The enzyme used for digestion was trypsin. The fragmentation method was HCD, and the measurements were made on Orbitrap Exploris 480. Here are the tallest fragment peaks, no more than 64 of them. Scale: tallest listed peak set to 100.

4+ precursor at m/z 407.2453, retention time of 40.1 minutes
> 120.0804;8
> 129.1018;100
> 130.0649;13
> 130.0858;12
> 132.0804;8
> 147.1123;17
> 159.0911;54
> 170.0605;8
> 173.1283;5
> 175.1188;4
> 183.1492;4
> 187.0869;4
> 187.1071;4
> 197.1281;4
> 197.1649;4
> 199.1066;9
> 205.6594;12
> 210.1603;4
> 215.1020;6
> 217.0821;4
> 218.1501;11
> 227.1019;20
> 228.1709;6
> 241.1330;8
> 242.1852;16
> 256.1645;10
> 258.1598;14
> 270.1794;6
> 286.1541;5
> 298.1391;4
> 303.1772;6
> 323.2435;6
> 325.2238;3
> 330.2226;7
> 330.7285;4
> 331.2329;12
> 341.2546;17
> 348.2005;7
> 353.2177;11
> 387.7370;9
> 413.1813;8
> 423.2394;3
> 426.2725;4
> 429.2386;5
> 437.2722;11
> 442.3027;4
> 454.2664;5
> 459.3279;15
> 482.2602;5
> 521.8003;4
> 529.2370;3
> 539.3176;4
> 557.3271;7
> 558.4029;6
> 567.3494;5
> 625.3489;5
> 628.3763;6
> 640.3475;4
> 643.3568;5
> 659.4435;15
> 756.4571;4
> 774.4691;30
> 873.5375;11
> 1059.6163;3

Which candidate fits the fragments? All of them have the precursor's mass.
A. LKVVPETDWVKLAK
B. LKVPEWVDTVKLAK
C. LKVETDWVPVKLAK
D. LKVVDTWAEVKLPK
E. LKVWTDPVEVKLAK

B fits best. The counts of b and y ions that match are 9 for A, 16 for B, 9 for C, 5 for D and 10 for E.

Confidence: secure, 99%
Interpreted peaks:
| m/z | ion |
|---|---|
| 129.10 | y1-H2O |
| 130.09 | y1-NH3 |
| 147.11 | y1 |
| 159.09 | immonium W |
| 187.11 | VD-CO internal |
| 197.13 | VP internal |
| 199.11 | PE-CO internal |
| 215.10 | VD internal |
| 217.08 | DT internal |
| 218.15 | y2 |
| 227.10 | PE internal |
| 228.17 | KV internal |
| 242.19 | b2 |
| 258.16 | WV-CO internal |
| 286.15 | WV internal |
| 323.24 | b3-H2O |
| 325.22 | KVP internal |
| 330.22 | y6^2 |
| 331.23 | y3 |
| 341.25 | b3 |
| 387.74 | y7^2 |
| 413.18 | PEW internal |
| 429.24 | y11^3 |
| 437.27 | y8^2 |
| 442.30 | y4-NH3 |
| 454.27 | KVPE internal |
| 459.33 | y4 |
| 521.80 | y9-NH3^2 |
| 567.35 | b5 |
| 643.36 | y11^2 |
| 659.44 | y6 |
| 756.46 | y7-H2O |
| 774.47 | y7 |
| 873.54 | y8 |
| 1059.62 | y9 |